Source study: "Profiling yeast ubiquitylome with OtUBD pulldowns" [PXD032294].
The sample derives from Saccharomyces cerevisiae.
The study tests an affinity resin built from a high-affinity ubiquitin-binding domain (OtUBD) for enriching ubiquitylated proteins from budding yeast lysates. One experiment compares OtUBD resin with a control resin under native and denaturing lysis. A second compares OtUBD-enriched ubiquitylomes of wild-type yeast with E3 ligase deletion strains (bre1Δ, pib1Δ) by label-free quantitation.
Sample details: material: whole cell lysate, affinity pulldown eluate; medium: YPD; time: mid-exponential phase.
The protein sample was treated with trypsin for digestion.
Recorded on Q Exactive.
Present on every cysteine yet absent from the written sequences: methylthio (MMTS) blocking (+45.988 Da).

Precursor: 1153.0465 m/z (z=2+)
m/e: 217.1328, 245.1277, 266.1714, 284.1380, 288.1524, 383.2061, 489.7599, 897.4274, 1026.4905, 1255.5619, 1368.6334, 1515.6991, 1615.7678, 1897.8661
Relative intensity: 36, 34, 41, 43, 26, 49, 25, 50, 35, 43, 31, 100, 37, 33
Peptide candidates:
1. FPYPWVFLNDEPFTEEFK (90%)
Precursor mass error: +0.2 ppm
Share of listed intensity explained: 78%
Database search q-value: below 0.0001
Protein match: Glycolipid 2-alpha-mannosyltransferase (KRE2, P27809)
Protein's organism: Saccharomyces cerevisiae
Assignments:
217.1328  a2
245.1277  b2
284.1380  internal-PW
383.2061  internal-PWV
897.4274  y7
1026.4905  y8
1255.5619  y10
1368.6334  y11
1515.6991  y12
1897.8661  y15